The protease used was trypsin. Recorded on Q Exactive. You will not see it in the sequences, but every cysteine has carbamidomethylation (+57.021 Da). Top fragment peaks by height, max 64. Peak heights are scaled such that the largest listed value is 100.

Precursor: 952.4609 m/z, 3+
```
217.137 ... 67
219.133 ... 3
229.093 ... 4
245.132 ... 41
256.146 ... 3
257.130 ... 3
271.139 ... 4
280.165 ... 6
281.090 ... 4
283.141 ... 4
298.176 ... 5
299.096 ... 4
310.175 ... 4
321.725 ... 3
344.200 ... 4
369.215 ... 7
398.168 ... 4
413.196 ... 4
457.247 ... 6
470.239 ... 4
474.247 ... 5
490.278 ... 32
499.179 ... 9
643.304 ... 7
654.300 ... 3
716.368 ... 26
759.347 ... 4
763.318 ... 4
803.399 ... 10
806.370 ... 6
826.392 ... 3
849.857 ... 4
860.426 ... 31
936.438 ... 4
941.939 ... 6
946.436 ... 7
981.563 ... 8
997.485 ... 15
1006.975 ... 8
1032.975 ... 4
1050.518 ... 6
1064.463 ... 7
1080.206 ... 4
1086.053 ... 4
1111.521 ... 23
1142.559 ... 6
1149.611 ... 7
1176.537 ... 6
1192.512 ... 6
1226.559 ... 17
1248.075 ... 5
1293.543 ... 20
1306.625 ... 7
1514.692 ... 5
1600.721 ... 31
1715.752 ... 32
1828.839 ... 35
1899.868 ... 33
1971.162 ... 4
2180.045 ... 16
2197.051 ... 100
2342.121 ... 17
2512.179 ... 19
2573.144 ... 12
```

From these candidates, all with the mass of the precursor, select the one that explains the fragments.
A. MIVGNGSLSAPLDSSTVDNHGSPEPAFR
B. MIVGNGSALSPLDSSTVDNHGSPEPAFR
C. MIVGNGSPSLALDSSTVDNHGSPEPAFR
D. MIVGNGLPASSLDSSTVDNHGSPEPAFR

MIVGNGSPSLALDSSTVDNHGSPEPAFR, choice C.

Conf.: 99%
What each peak is:
ion	m/z
y21	2197.051
a2	217.137
b2	245.132
y17	1828.839
y18	1899.868
y16	1715.752
y4	490.278
y15	1600.721
y8	860.426
y6	716.368
y10	1111.521
y25	2512.179
y11	1226.559
y21-NH3	2180.045
y9	997.485
y7	803.399
y19++	1006.975
PSLA internal	369.215
y18-NH3++	941.939
y22++	1142.559
PSL-H2O internal	280.165
y20++	1050.518
PSL internal	298.176
y25-NH3++	1248.075
y16-NH3++	849.857
b3	344.200
VGN internal	271.139
GNG internal	229.093
b9-NH3	826.392
y12-H2O++	654.300